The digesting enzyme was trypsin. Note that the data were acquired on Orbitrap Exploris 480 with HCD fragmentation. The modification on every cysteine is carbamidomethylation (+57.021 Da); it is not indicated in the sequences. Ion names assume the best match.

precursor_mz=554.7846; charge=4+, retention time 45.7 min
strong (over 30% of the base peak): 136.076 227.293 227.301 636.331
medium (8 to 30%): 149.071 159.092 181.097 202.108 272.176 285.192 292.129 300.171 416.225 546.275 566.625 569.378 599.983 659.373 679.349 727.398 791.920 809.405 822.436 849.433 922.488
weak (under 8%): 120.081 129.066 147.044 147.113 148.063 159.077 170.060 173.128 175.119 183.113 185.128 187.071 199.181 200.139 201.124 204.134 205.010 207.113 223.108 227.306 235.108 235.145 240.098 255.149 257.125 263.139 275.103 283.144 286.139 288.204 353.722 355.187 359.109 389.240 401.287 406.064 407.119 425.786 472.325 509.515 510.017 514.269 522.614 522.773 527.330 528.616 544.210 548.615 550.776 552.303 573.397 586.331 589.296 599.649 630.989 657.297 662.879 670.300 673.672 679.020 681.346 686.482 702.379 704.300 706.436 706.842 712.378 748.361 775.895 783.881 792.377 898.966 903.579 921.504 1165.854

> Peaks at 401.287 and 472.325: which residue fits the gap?
Observed 71.038, residue mass 71.037, matched to alanine (A).

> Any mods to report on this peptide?
No, nothing to report.

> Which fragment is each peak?
175.119 y1 | 288.204 y2 | 401.287 y3 | 472.325 y4 | 569.378 y5 | 285.192 y5++ | 706.436 y6 | 353.722 y6++ | 662.879 y11++ | 727.398 y12++ | 791.920 y13++ | 849.433 y14++ | 566.625 y14+++ | 898.966 y15++ | 599.649 y15+++ | 292.129 b2 | 275.103 b2-NH3 | 120.081 imm. F | 136.076 imm. Y | 599.983 y15+++ isotope

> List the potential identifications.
{"YQQVDEEFLRSDHPAILR": "99%"}

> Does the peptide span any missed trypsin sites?
The sequence shows 1: after R10.

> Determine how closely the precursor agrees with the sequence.
Against the calculated m/z of 554.7828, the error is +3.2 ppm.

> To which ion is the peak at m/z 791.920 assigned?
The signal at m/z 791.920 corresponds to y13++, namely the last 13 residues (EEFLRSDHPAILR), charge 2+.

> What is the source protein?
Platelet-derived growth factor receptor beta (PDGFRB, P09619), residues 970 to 987.